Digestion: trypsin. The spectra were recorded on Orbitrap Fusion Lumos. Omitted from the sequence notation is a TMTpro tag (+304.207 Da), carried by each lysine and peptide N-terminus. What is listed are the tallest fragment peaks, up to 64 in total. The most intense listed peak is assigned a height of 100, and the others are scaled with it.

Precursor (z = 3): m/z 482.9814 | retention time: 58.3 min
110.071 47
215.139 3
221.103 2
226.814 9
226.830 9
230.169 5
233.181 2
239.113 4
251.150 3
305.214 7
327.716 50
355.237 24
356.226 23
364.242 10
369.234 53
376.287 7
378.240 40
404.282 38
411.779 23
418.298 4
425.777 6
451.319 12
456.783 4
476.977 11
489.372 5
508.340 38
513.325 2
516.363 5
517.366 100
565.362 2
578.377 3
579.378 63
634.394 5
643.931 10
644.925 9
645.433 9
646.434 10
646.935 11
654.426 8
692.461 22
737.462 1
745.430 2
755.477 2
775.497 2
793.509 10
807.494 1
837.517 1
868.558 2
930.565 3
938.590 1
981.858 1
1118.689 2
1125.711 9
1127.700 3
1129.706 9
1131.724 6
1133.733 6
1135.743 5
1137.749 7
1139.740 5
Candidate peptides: {"VLHTLAGK": "99%"}
Formula: C54[13C]14H117N13[15N]4O16
Mass error: +0.6 ppm
Precursor neutral mass: 1445.922 Da
Residues whose order the peaks leave open: none
Annotation:
110.071	imm(H)
215.139	internal-TL
221.103	internal-HT-H2O
239.113	internal-HT
251.150	internal-LH
305.214	intact tag
327.716	b3++
369.234	b4-H2O++
376.287	a1
378.240	b4++
404.282	b1
425.777	b5-H2O++
451.319	y1
456.783	y6-H2O++
476.977	p-H2O+++
489.372	a2
508.340	y2
513.325	y7-H2O++
517.366	b2
579.378	y3
654.426	b3
692.461	y4
737.462	b4-H2O
755.477	b4
775.497	y5-H2O
793.509	y5
868.558	b5
930.565	y6